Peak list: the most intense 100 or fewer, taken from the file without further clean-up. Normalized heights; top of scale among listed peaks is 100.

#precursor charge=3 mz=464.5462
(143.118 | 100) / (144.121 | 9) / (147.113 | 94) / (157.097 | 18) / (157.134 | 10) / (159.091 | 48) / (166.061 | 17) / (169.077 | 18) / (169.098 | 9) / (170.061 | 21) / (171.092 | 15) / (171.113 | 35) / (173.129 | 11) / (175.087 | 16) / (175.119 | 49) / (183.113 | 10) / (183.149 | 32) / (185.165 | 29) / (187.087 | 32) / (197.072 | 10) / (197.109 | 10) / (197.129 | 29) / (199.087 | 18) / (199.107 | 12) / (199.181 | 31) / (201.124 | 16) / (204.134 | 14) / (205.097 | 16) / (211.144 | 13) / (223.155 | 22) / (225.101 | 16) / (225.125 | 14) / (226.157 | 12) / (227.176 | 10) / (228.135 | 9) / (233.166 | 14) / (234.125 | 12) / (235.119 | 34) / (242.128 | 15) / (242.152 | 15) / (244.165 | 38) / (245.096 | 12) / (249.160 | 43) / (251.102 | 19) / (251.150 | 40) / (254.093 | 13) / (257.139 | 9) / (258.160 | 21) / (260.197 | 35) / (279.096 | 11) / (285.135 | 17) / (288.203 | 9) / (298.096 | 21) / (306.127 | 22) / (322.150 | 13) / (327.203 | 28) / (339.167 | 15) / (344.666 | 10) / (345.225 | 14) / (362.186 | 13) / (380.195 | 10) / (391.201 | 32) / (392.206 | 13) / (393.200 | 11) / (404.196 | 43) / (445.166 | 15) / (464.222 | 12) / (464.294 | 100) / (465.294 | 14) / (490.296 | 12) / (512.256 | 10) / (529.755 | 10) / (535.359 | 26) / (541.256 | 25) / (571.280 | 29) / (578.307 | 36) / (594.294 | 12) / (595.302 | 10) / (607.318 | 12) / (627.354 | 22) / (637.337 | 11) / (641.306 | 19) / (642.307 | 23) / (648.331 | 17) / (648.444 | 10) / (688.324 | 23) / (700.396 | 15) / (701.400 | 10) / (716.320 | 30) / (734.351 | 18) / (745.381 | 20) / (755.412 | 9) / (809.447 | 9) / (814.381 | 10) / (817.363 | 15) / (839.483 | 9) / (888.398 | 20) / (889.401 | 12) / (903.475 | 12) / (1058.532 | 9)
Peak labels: y1 +K 147.113, y2 +P 244.165, y3 +C[+57.0215] 404.196, y4 +H 541.256, y5 +F 688.324, y5^2 344.666, y6 +E 817.363, y7 +A 888.398, y9^2 +GL 529.755, y2-H2O 226.157, a2 306.127, W immonium 159.091, y7 13C 889.401
Top candidate: M[+15.9949]WGLAEFHC[+57.0215]PK, probability 99%
PTMs: oxidation on M1 and carbamidomethylation on C9; Mass error: +0.4 ppm; Share of listed intensity explained: 18%; Precursor neutral mass: 1390.617 Da

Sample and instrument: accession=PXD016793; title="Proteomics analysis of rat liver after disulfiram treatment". This one is from Rattus norvegicus. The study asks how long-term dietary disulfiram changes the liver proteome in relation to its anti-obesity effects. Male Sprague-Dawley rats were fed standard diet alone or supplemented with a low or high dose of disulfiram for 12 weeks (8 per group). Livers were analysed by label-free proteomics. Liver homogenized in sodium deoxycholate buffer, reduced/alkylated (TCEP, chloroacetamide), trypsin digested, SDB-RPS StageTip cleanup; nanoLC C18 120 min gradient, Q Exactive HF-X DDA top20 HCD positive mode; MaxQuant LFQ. The sample: strain: Sprague-Dawley; material: liver; treatment: disulfiram; dose: 100 mg/kg body weight; medium: standard diet; time: 12 weeks. The proteins were cleaved with trypsin. The experiment used HCD for fragmentation.